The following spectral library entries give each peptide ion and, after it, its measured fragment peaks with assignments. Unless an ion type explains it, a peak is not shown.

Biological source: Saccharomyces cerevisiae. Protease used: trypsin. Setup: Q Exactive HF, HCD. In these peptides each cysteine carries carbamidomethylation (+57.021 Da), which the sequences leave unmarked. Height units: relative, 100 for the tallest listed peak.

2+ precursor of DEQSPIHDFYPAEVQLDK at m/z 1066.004
```text
101.071 40.0 imm(Q)
110.072 34.8 imm(H)
120.081 32.0 imm(F)
129.102 39.7 y1-H2O
130.087 29.6 y1-NH3
136.076 46.1 imm(Y)
147.113 50.3 y1
169.097 17.7 internal PA
183.149 31.9 internal PI-CO
201.123 39.2 internal EV-CO
211.144 39.1 internal PI
228.134 20.2 internal VQ
229.119 17.1 internal EV
262.140 53.9 y2
298.141 37.7 internal PAE
357.175 23.8 internal EVQ
375.225 53.8 y3
442.151 22.2 b4-H2O
485.271 17.9 y4-H2O
486.257 27.4 y4-NH3
503.283 42.0 y4
525.268 23.2 internal PAEVQ
602.352 33.7 y5
665.296 16.7 b11^2
731.363 42.5 y12^2
765.326 21.9 b13^2
807.365 24.7 b7
836.421 48.1 y14^2
879.938 23.0 y15^2
899.484 88.2 y8
922.390 32.5 b8
1057.006 18.4 prec-H2O^2
1057.493 24.5 prec-NH3^2
1062.546 32.0 y9
1069.457 28.6 b9
1209.615 27.4 y10
1232.520 100.0 b10
1324.644 40.7 y11
1461.706 24.7 y12
1529.659 23.4 b13
1628.718 17.0 b14
```
How sure: near certain, 99%

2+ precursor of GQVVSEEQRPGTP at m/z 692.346
```text
101.071 19.8 imm(Q)
116.071 11.6 y1
131.081 5.0 internal GT-CO
159.077 7.4 internal GT
169.061 18.7 b2-NH3
186.087 100.0 b2
256.129 9.4 y3-H2O
285.156 58.1 b3
353.184 5.1 y4-H2O
371.192 6.3 y4
527.291 7.6 y5
655.353 13.9 y6
784.397 13.7 y7
913.437 13.2 y8
982.460 4.9 y9-H2O
1000.470 66.1 y9
1013.496 7.9 b9
1099.539 37.8 y10
1198.604 12.2 y11
```
How sure: near certain, 99%

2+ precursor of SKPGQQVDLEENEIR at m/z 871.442
```text
175.119 13.3 y1
216.134 5.4 b2
226.154 4.2 internal KP
283.140 10.2 internal PGQ
288.203 9.1 y2
411.198 11.4 internal PGQQ
510.268 6.8 internal PGQQV
531.291 5.6 y4
625.291 7.6 internal PGQQVD
660.329 8.8 y5
677.830 3.6 y11-H2O^2
755.365 15.3 y13-NH3^2
763.877 100.0 y13^2
789.372 9.7 y6
827.920 4.2 y14^2
862.424 9.0 prec-H2O^2
902.458 16.8 y7
1017.484 27.3 y8
1116.554 18.9 y9
1227.581 3.5 y10-NH3
1244.608 15.1 y10
1372.655 3.3 y11
1429.690 9.0 y12
1526.739 18.1 y13
```
How sure: near certain, 99%

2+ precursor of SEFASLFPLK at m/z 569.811
```text
102.055 5.0 imm(E)
120.081 100.0 imm(F)
129.102 12.6 y1-H2O
130.086 7.1 y1-NH3
147.113 20.0 y1
173.129 3.9 internal SL-CO
183.149 10.3 internal PL-CO
189.087 72.0 a2
191.118 15.2 internal FA-CO
201.124 8.0 internal SL
211.144 11.3 internal PL
217.082 65.6 b2
219.113 10.1 internal FA
233.165 34.3 internal LF-CO
245.129 4.4 internal FP
254.150 6.3 internal ASL-H2O
260.197 7.9 y2
261.160 15.3 internal LF
272.160 3.5 internal ASL
288.134 4.1 internal FAS-H2O
306.145 5.8 internal FAS
339.239 4.4 y3-H2O
357.250 89.7 y3
358.211 2.9 internal LFP
364.150 12.9 b3
419.230 4.8 internal FASL
504.319 23.3 y4
617.406 3.9 y5
704.435 29.8 y6
775.471 25.9 y7
922.541 23.8 y8
```
How sure: near certain, 99%

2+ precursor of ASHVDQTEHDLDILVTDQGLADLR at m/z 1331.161
```text
110.072 9.7 imm(H)
175.119 15.9 y1
288.203 100.0 y2
296.135 21.8 b3
395.203 14.7 b4
403.233 6.3 y3
510.230 27.3 b5
638.287 15.9 b6
644.374 10.5 y6
721.325 7.0 b7-H2O
739.340 10.3 b7
755.407 10.1 y7-NH3
772.432 67.1 y7
850.366 9.5 b8-H2O
868.380 22.4 b8
887.458 13.0 y8
988.507 39.4 y9
1005.439 18.3 b9
1068.035 6.4 y19-NH3^2
1076.542 8.1 y19^2
1087.575 25.6 y10
1120.467 33.1 b10
1134.067 15.5 y20^2
1183.601 14.9 y21^2
1200.662 32.0 y11
1233.561 13.5 b11
1252.123 24.7 y22^2
1313.740 40.8 y12
1322.143 57.3 prec-H2O^2
1348.579 38.1 b12
1428.765 17.9 y13
1461.664 23.0 b13
1541.857 24.7 y14
1574.739 18.8 b14
1656.881 22.1 y15
1673.822 17.9 b15
1793.950 24.9 y16
1889.895 22.1 b17
1922.970 10.4 y17
2024.035 8.5 y18
2267.085 8.1 y20
2374.086 20.4 b22
```
How sure: near certain, 99%